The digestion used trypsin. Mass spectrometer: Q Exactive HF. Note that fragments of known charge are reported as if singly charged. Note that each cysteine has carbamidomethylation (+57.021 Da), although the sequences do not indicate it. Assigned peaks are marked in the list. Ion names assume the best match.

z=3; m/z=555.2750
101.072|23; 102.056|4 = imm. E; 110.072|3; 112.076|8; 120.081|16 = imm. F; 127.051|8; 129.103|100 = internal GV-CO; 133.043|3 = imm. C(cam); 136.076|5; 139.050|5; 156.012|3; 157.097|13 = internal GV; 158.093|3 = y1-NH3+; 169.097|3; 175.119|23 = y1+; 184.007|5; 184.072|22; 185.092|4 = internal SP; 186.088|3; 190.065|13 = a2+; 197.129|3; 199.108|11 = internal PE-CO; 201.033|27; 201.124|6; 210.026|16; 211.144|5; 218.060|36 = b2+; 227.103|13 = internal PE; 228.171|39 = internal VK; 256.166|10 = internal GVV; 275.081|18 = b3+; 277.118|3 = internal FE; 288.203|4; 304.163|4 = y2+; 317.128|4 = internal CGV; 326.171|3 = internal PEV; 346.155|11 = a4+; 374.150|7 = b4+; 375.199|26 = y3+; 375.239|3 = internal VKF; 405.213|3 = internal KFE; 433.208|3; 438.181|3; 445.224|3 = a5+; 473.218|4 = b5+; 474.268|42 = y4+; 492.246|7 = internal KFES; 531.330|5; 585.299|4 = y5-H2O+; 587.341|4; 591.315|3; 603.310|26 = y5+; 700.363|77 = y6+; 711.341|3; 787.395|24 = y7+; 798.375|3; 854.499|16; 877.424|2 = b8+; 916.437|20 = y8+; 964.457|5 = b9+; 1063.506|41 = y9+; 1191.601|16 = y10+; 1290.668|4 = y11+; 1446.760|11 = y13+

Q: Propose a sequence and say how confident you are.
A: GCGVVKFESPEVAER
How sure: confident
Also possible: n/a

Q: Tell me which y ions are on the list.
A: y1, y2, y3, y4, y5, y6, y7, y8, y9, y10, y11 and y13.

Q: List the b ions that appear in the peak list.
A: b2, b3, b4, b5, b8 and b9.

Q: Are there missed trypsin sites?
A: 1 in total, after K6.